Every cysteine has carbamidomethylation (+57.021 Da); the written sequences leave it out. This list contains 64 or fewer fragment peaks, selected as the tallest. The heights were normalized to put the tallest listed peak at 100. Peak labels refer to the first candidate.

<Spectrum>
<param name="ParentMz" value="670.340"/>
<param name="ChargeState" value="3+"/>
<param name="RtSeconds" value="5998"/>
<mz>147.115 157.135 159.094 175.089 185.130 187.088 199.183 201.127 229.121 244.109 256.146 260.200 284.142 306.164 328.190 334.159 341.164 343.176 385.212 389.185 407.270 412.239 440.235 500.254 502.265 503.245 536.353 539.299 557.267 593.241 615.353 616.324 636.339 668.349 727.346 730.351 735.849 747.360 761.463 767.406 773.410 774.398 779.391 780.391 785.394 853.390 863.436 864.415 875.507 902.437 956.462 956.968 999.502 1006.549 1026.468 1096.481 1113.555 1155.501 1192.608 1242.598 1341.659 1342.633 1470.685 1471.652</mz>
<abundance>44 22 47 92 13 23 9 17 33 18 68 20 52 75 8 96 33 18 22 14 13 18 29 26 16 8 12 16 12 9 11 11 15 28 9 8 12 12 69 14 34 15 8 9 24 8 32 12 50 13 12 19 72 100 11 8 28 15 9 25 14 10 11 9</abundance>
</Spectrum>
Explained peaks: {"147.115": "y1", "159.094": "Imm-W", "256.146": "a2", "260.200": "y2", "284.142": "b2", "328.190": "internal VVE", "341.164": "b3", "385.212": "internal GVVE", "407.270": "y3", "412.239": "a4", "440.235": "b4", "500.254": "y8++", "539.299": "b5", "557.267": "y9++", "593.241": "internal PEHND", "636.339": "y5", "668.349": "b6", "727.346": "y12-NH3++", "735.849": "y12++", "767.406": "b7", "773.410": "y6", "785.394": "y13++", "863.436": "y15++", "902.437": "y7", "956.462": "y16++", "956.968": "y16++ iso1", "999.502": "y8", "1113.555": "y9", "1242.598": "y10", "1341.659": "y11", "1470.685": "y12"}
Matches:
1. PWGVVEVENPEHNDFLK [near certain]
Modified residues: none | Formula: C92H133N23O28 | Explained intensity: 48% | Bond coverage: 15 of 16 | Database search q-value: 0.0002 | Organism: Homo sapiens | Precursor neutral mass: 2007.998 Da | Termini: one end was not made by the enzyme | Stretches of unproven order: N13-D14

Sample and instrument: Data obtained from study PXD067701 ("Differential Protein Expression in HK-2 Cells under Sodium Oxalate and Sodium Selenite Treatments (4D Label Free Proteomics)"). The origin of the sample is Homo sapiens. Human proximal tubular HK-2 cells were exposed to sodium oxalate (with sodium selenite also studied) to investigate oxalate-induced injury and ferroptosis by label-free proteomics. These runs hold untreated HK-2 cells and sodium oxalate-treated cells, three replicates each. Experimental condition: strain: HK-2; material: cells. The enzyme used for digestion was trypsin. The measurements used Q Exactive as the mass spectrometer and HCD for fragmentation.